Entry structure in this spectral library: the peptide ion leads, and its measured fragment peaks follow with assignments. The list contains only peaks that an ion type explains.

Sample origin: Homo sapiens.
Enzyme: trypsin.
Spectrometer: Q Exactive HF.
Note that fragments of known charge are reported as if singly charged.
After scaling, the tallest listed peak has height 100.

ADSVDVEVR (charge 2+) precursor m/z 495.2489
```text
158.0919 / 11.1 y1-NH3
159.0760 / 22.9 a2
159.1128 / 29.7 internal-SV-CO
169.0963 / 5.1 internal-SV-H2O
175.1187 / 46.3 y1
187.0710 / 28.9 b2
187.1075 / 12.5 internal-SV
215.1023 / 5.1 internal-VD
256.0921 / 23.7 b3-H2O
257.1594 / 8.6 y2-NH3
274.1026 / 7.0 b3
274.1869 / 35.3 y2
302.1339 / 5.5 internal-DSV
403.2304 / 7.4 y3
502.2988 / 41.9 y4
617.3244 / 100.0 y5
716.3880 / 16.2 y6
803.4220 / 35.4 y7
```
Posterior probability: 99%

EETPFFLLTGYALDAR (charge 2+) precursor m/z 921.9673
```text
158.0929 / 17.6 y1-NH3
175.1183 / 62.0 y1
231.0965 / 27.7 a2
246.1552 / 100.0 y2
361.1864 / 16.0 y3
392.1945 / 48.8 internal-PFF
765.3858 / 48.8 y7
866.4365 / 80.5 y8
979.5126 / 79.9 y9
1092.6031 / 38.7 y10
1239.6565 / 38.2 y11
1483.8113 / 27.0 y13
```
Posterior probability: 90%
Other candidates: ETEPFFLLTGYALDAR (5%)

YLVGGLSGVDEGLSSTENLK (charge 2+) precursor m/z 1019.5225
```text
147.1125 / 18.6 y1
214.1174 / 13.9 internal-VGG
228.1341 / 25.4 internal-NL
249.1586 / 87.3 a2
277.1541 / 100.0 b2
357.2131 / 11.2 y3-NH3
374.2393 / 15.0 y3
490.2619 / 10.3 b5
604.3268 / 14.5 y5
691.3675 / 13.4 y6
778.3953 / 50.3 y7
948.4821 / 23.6 y9
1059.5287 / 9.6 y10-H2O
1077.5262 / 23.3 y10
1192.5697 / 42.2 y11
1435.6837 / 52.1 y14
```
Posterior probability: 99%